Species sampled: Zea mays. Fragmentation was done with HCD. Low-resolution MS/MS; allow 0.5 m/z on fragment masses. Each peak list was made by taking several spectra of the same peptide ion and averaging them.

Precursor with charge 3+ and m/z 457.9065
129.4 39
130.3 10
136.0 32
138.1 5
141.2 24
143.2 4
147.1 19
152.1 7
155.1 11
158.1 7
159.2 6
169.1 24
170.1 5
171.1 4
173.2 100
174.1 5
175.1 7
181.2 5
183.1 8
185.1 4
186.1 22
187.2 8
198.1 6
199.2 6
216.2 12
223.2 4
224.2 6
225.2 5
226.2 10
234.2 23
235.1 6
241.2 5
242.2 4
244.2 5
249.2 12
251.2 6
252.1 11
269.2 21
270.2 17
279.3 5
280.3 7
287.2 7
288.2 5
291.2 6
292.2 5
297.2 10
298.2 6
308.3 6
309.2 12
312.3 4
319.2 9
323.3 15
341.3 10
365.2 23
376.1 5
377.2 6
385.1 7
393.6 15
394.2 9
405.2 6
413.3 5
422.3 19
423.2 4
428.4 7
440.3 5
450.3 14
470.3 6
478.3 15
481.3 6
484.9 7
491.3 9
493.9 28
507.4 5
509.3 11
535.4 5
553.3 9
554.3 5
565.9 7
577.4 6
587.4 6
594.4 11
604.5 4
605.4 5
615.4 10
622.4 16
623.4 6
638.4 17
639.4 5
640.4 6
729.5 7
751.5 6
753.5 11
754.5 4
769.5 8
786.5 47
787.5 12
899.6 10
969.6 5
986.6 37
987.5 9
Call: ANTVSLGNHLMSK
Confidence: secure
Runners-up: none
Matched intensity: 31%
Residues whose order the peaks leave open: A1-N2
Fragment assignments:
y1: 147.1
b2-17: 169.1
b2: 186.1
y2-18: 216.2
y2: 234.2
b3-18: 269.2
b3: 287.2
y3: 365.2
y8(2+): 450.3
y4: 478.3
y9(2+): 493.9
y5: 615.4
y6: 729.5
y7: 786.5
y7 M+1: 787.5
y8: 899.6
y9: 986.6
y9 M+1: 987.5